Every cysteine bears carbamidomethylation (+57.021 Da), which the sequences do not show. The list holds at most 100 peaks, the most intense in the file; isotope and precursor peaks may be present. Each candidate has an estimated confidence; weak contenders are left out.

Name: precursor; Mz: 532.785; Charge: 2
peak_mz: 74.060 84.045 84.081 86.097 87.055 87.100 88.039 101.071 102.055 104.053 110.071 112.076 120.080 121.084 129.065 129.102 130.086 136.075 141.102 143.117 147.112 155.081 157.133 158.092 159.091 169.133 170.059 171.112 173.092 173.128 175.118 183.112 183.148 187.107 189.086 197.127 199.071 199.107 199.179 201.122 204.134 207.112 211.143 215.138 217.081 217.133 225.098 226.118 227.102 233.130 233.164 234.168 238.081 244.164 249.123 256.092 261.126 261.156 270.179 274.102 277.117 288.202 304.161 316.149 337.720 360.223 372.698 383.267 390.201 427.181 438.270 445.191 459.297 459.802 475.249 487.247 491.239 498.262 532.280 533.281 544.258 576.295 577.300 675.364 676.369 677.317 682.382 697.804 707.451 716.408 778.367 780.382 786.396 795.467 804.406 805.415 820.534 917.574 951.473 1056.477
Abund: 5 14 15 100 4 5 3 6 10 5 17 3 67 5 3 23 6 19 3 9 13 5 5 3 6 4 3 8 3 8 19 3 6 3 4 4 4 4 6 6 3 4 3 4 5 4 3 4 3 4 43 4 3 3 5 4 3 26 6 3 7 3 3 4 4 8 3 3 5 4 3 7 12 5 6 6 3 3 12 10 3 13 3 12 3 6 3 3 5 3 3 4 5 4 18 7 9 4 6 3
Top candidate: LFEVTDVNK
Probability correct: 99%
Elemental formula: C48H77N11O16; Matched intensity: 60%; Bond coverage: 8 of 8; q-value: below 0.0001; Protein: IQ motif and SEC7 domain-containing protein 3 (Iqsec3, Q3TES0); Residues: 880-888; Taxon: Mus musculus; Precursor neutral mass: 1063.555 Da; Order taken from the database: none
Fragment matches: 74.060 T immonium, 84.045 E-H2O immonium, 84.081 K-NH3 immonium, 86.097 L/I immonium, 87.055 N immonium, 87.100 L/I immonium M+1, 88.039 D immonium, 102.055 E immonium, 120.080 F immonium, 121.084 F immonium M+1, 129.102 y1-H2O, 130.086 y1-NH3, 147.112 y1, 173.128 internal VT-CO, 183.112 internal VT-H2O, 189.086 internal TD-CO, 199.071 internal TD-H2O, 201.122 internal VT, 217.081 internal TD, 233.164 a2, 234.168 a2 M+1, 249.123 internal FE-CO, 261.156 b2, 277.117 internal FE, 316.149 internal VTD, 360.223 y3, 390.201 b3, 445.191 internal EVTD, 475.249 y4, 576.295 y5, 577.300 y5 M+1, 675.364 y6, 676.369 y6 M+1, 786.396 b7-H2O, 804.406 b7, 805.415 b7 M+1, 951.473 y8

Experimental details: This sample is of Mus musculus origin. Sample conditions: treatment: proximity labeling with Lamp1 bait. Protease: trypsin. Instrument and fragmentation method: Q Exactive, HCD.